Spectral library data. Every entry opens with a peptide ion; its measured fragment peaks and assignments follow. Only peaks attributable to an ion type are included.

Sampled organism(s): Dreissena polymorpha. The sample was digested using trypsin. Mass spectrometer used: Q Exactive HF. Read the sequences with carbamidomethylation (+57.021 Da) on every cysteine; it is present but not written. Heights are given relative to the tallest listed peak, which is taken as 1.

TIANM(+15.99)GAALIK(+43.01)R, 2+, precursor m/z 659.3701
    pic 175.119 / 0.28 "y1"
    pic 186.088 / 0.07 "AN internal"
    pic 187.144 / 1.00 "a2"
    pic 215.139 / 0.42 "b2"
    pic 262.085 / 0.07 "NM(+15.99) internal"
    pic 286.177 / 0.07 "b3"
    pic 329.193 / 0.06 "y2-NH3"
    pic 346.219 / 0.12 "y2"
    pic 459.305 / 0.13 "y3"
    pic 572.387 / 0.14 "y4"
    pic 626.397 / 0.06 "y5-NH3"
    pic 643.424 / 0.26 "y5"
    pic 714.466 / 0.09 "y6"
    pic 754.460 / 0.13 "y7-NH3"
    pic 771.485 / 0.44 "y7"
    pic 854.525 / 0.08 "y8-CH4SO"
    pic 918.518 / 0.09 "y8"
    pic 1032.559 / 0.06 "y9"
    pic 1039.596 / 0.14 "y10-CH4SO"
    pic 1103.599 / 0.09 "y10"
Certainty: 90%